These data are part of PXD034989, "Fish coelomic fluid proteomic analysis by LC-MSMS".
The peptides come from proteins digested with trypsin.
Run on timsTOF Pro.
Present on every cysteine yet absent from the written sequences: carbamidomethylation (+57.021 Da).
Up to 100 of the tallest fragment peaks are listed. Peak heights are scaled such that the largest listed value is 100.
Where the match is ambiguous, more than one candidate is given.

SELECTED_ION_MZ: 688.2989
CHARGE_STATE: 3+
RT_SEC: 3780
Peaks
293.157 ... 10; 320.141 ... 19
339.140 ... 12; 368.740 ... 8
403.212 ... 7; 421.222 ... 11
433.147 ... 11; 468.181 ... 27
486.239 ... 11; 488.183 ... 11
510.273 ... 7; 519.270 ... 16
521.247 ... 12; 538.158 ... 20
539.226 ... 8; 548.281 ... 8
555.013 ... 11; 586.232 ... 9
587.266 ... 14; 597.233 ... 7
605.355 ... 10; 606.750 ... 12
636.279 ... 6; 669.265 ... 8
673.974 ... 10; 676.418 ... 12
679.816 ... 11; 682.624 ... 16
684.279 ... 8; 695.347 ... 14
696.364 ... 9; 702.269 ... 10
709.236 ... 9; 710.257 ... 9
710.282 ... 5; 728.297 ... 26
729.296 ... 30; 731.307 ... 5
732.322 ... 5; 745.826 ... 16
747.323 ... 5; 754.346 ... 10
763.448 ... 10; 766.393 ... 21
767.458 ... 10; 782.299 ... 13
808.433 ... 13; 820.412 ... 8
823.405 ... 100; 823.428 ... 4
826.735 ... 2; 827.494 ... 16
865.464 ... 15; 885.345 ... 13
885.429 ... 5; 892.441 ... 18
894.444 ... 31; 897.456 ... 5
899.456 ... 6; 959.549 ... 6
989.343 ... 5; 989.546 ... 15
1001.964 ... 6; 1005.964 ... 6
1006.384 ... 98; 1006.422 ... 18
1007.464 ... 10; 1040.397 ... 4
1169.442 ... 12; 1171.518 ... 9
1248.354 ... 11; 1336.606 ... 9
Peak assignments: 548.281 -> y4 | 695.347 -> y5 +F | 766.393 -> y6 +A | 823.405 -> y7 +G | 894.444 -> y8 +A | 339.140 -> b3 +SHN | 468.181 -> b4 +E | 728.297 -> b6 +PY | 1006.384 -> b8 +YD | 1169.442 -> b9 +Y | 710.282 -> b6-H2O | 989.343 -> b8-NH3 | 682.624 -> p-NH3³⁺ | 702.269 -> internal PYYDY
Proposed sequence: SHNEPYYDYAGAFQCLK
Est. probability: 99%
Modified residues: only the fixed ones
Chemical formula: C93H127N23O29S
Cleavages seen: 9 of 16
Order not fixed by the main ion series: S1-N3, P5-Y6, Y7-D8, Q14-K17